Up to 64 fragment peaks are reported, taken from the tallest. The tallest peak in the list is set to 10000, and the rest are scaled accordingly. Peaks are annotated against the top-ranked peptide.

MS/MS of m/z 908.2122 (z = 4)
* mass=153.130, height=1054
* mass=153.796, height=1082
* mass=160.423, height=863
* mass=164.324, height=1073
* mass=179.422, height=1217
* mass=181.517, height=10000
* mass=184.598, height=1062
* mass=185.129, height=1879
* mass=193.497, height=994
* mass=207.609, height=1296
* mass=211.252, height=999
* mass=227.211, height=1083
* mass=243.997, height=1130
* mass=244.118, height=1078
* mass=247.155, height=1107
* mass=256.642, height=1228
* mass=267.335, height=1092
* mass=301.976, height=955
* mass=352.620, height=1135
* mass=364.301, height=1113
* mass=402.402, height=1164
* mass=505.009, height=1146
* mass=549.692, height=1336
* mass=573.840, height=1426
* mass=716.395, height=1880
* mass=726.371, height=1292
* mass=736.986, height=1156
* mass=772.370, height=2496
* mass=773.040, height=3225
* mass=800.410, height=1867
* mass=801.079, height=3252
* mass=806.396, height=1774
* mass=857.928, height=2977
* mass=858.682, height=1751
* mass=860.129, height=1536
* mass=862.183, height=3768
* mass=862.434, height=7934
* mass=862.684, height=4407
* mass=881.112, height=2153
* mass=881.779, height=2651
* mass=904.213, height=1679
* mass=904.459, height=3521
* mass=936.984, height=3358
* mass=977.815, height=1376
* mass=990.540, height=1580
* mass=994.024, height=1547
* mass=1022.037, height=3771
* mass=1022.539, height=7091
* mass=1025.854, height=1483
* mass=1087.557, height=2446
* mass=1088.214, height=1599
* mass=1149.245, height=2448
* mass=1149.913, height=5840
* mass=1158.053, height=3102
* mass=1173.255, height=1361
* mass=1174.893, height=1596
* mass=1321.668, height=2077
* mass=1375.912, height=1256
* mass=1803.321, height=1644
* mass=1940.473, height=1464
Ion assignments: 716.395 [y8], 936.984 [y20++], 1022.037 [y22++ +GL], 800.410 [y25+++ +PQM], 904.459 [y29+++], 1025.854 [y33+++], 1149.245 [y36+++ +PSW], 862.183 [y36++++], 185.129 [b2 +LA], 862.434 [y36++++ M+1], 862.684 [y36++++ M+2], 1022.539 [y22++ M+1]
Candidate: LAPSWGLGHAPGSPQMGLNGM(+15.99)SRPGTAGLVSLAGGSPK, 60%

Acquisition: Origin (species): Chlamydomonas reinhardtii. The study determines the structure of retrograde intraflagellar transport trains in Chlamydomonas cilia using cryo-electron tomography and in situ cross-linking mass spectrometry. Cilia from a temperature-sensitive dynein-2 mutant, shifted to the restrictive temperature to enrich retrograde trains, were cross-linked with DSSO during deciliation. Size-exclusion fractions of the digest were analysed by LC-MS in two independent preparations. Sample details: strain: CC-4422 (dhc1b-3, mt+); genotype: dhc1b-3 temperature-sensitive dynein-2 heavy chain mutant; material: cilia; treatment: 34 °C for 10 hours, in situ DSSO cross-linking; medium: Tris-acetate-phosphate (TAP); extract: DSSO cross-linked peptides, size exclusion chromatography fraction; fraction: SEC B2. Protease used: trypsin. Instrument for these spectra: Orbitrap Eclipse.